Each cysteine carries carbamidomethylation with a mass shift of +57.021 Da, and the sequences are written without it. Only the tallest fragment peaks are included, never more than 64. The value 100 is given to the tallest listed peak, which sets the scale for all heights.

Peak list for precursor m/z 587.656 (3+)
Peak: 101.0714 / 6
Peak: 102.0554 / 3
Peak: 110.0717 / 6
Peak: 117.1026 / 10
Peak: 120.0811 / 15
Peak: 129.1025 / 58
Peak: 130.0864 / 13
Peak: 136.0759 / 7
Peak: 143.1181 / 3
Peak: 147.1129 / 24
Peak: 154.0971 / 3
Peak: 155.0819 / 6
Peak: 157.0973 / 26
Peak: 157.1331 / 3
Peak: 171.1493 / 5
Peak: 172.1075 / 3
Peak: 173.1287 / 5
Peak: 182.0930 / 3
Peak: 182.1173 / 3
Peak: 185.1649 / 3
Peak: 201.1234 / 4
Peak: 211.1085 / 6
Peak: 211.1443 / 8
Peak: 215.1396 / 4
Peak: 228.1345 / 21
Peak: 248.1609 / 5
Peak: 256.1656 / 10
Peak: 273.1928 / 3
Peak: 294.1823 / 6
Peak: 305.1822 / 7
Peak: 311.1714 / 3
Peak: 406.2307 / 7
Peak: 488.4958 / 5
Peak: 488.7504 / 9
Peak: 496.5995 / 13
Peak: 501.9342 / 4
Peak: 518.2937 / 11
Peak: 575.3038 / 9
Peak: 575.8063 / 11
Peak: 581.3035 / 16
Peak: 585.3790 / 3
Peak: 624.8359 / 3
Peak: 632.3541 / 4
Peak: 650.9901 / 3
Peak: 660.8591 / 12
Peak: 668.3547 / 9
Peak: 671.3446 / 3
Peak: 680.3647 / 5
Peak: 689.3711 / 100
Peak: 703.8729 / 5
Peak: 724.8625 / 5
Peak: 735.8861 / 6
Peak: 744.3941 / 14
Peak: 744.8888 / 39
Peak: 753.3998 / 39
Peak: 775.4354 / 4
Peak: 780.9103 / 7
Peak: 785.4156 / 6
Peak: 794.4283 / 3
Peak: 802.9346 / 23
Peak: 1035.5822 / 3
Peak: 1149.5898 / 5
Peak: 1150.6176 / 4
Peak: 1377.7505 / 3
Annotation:
y1	147.1129
y2	248.1609
y3	305.1822
y4	406.2307
y10	1035.5822
y10++	518.2937
y11	1150.6176
y11++	575.8063
y12++	632.3541
y13++	660.8591
y14++	689.3711
y15++	753.3998
y16++	802.9346
b2	157.0973
b3	256.1656
y1-NH3	130.0864
y14-H2O++	680.3647
y15-H2O++	744.3941
y15-NH3++	744.8888
y16-NH3++	794.4283
a2	129.1025
int(LT)	215.1396
int(VQ)	228.1345
immonium Q	101.0714
Suggested sequence: GVVQGGLDTTRSALTGTK
Probability: 99%
Calculated monoisotopic mass: 1759.9428 Da
Share of listed intensity explained: 67%
Protein match: Perilipin-4 (PLIN4, Q96Q06)
Residues: 119-136
Species: Homo sapiens
Precursor neutral mass: 1759.946 Da

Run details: Source organism: Homo sapiens. Experimental condition: method: Q Exactive, LC-MS/MS. The digest was prepared with trypsin. The data were collected using HCD fragmentation.